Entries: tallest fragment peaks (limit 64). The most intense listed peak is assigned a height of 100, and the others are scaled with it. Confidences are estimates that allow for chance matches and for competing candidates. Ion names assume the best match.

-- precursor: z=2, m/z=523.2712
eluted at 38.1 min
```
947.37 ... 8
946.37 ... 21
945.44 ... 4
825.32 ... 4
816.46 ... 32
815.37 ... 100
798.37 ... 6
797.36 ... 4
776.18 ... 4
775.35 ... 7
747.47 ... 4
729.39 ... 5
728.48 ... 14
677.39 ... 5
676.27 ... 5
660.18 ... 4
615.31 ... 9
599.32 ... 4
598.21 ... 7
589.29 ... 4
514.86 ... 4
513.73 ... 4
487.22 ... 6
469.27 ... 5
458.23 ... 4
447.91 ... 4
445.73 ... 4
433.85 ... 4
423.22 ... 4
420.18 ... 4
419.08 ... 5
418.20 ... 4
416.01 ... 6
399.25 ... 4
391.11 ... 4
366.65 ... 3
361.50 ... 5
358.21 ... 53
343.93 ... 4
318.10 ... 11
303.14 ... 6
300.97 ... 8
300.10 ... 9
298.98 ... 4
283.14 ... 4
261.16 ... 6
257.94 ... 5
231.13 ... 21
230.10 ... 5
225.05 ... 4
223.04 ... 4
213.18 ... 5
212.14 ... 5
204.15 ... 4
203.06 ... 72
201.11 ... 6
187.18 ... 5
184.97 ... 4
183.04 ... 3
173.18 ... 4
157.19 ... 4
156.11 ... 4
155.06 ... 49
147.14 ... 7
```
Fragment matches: y1 +K 147.14, y2 +N 261.16, y3 +P 358.21, y4 +E 487.22, y5 +Q 615.31, y6 +L 728.48, y7 +S 815.37, y8 +M 946.37, b2 +VM 231.13, b3 +S 318.10, y4-H2O 469.27, y7-H2O 797.36, y7-NH3 798.37, b3-H2O 300.10, a2 203.06, y6 M+1 729.39, y7 M+1 816.46, y8 M+1 947.37
Possible peptides:
1. VMSLQEPNK	firm
Chemical formula: C44H76N12O15S
Monoisotopic mass: 1044.5274 Da
Bonds covered: 8 of 8
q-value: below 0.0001
Organism: Filifactor alocis

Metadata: This one is from Filifactor alocis. The sample: material: cells; medium: fastidious anaerobe agar; time: 3 days; extract: tryptic digest (PreOmics iST). Protease: trypsin. Recorded with HCD fragmentation (instrument: Orbitrap Fusion). The fragment scans are low resolution (about ±0.5 m/z).